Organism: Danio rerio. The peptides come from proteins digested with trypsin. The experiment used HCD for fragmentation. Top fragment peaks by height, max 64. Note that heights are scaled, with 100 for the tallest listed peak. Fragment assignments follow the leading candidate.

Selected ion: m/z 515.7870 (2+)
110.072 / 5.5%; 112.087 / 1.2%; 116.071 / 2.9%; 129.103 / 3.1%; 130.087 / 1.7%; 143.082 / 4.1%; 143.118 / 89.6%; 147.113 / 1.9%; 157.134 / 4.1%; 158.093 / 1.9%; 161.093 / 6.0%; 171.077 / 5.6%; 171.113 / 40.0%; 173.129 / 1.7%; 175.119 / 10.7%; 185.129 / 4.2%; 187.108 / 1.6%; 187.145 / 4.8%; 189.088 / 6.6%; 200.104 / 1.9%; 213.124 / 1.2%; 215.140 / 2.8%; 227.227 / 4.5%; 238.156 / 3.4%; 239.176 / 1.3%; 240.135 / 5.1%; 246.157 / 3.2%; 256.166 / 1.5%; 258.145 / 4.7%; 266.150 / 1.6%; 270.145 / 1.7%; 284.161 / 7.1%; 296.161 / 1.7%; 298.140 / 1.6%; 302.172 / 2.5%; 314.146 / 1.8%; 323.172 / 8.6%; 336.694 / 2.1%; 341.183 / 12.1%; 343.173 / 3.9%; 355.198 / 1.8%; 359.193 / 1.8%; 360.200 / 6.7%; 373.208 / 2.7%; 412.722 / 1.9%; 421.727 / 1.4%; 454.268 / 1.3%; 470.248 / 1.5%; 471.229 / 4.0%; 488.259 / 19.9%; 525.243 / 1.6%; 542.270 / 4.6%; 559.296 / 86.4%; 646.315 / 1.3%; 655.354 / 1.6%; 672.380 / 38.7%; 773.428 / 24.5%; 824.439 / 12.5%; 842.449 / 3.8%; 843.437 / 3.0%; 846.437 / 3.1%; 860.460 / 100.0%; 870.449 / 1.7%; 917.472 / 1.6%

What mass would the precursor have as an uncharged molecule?
1029.559 Da, i.e. (m/z − 1.00728) × 2.

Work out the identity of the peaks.
175.119 (y1 +R) | 246.157 (y2 +A) | 360.200 (y3 +N) | 488.259 (y4 +Q) | 559.296 (y5 +A) | 672.380 (y6 +I) | 336.694 (y6^2) | 773.428 (y7 +T) | 860.460 (y8 +S) | 171.113 (b2 +AV) | 258.145 (b3 +S) | 359.193 (b4 +T) | 158.093 (y1-NH3) | 343.173 (y3-NH3) | 470.248 (y4-H2O) | 471.229 (y4-NH3) | 542.270 (y5-NH3) | 655.354 (y6-NH3) | 842.449 (y8-H2O) | 843.437 (y8-NH3) | 421.727 (y8-H2O^2) | 240.135 (b3-H2O) | 341.183 (b4-H2O) | 454.268 (b5-H2O) | 143.118 (a2) | 157.134 (internal IA-CO) | 161.093 (internal ST-CO) | 171.077 (internal ST-H2O) | 185.129 (internal IA) | 187.108 (internal VS) | 187.145 (internal TI-CO) | 189.088 (internal ST) | 200.104 (internal AQ) | 215.140 (internal TI) | 284.161 (internal STI-H2O) | 302.172 (internal STI) | 314.146 (internal AQN) | 373.208 (internal STIA) | 112.087 (imm(R-NH3))

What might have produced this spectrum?
AVSTIAQNAR
ID confidence: 0.99

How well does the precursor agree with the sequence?
Calculated m/z: 515.7856; error: +2.7 ppm.